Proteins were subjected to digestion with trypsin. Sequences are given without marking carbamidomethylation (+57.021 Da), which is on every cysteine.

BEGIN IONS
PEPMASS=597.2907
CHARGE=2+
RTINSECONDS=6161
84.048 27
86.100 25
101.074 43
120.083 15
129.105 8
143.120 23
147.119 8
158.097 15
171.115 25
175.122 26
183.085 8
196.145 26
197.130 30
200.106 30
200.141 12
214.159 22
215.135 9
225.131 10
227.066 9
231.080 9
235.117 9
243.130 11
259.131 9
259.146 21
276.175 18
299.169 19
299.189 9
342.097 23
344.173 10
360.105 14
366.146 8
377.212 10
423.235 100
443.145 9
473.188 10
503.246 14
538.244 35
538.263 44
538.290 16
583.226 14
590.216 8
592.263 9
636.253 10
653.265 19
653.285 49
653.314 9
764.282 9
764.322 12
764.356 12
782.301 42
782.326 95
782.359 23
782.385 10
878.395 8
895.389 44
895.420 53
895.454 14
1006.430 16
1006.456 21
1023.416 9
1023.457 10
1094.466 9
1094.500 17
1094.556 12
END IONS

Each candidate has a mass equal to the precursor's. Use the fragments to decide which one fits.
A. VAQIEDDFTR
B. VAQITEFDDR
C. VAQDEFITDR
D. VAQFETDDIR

A = VAQIEDDFTR. Count of matched b and y ions: 10 for A, 7 for B, 6 for C and 6 for D.

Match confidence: secure
Peak identities:
y3	423.24
y6	782.33
y7	895.42
y5	653.29
y4	538.26
y1	175.12
b2	171.12
a2	143.12
y8-NH3	1006.46
b3	299.17
y9	1094.50
immonium F	120.08
EDD internal	360.11
y6-H2O	764.32
y8	1023.46
IEDD internal	473.19
y5-NH3	636.25
y7-NH3	878.40